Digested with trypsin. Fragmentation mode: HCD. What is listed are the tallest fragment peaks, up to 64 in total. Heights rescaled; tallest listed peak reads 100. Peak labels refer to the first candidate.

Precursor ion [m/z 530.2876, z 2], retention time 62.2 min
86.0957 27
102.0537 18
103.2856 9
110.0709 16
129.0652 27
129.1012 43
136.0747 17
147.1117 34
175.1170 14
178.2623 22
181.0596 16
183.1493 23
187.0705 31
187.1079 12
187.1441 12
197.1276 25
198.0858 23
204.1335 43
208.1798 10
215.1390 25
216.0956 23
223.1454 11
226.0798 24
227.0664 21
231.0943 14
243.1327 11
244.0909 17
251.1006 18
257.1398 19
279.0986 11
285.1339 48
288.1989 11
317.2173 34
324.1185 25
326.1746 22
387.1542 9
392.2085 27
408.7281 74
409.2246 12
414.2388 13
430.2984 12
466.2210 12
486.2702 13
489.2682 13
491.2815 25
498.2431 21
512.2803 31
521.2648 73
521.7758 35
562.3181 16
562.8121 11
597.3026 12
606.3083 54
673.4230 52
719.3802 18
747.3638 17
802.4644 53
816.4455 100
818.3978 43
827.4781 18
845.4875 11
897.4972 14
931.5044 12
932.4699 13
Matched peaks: 147.11 y1, 204.13 y2, 317.22 y3, 430.30 y4, 673.42 y7, 802.46 y8, 931.50 y9, 129.07 b2, 387.15 b4, 129.10 y1-H2O, 187.11 y2-NH3, 521.78 precursor-NH3(2+), 86.10 imm L/I, 102.05 imm E
Proposed peptides:
1. AGEEGSVIIGK (99%)
Mods: none
Formula: C45H78N12O17
Precursor error: -0.1 ppm
Explained intensity: 26%
Measured neutral mass: 1058.561 Da
Specificity: one end was not made by the enzyme
Order taken from the database: A1-G2, G5-V7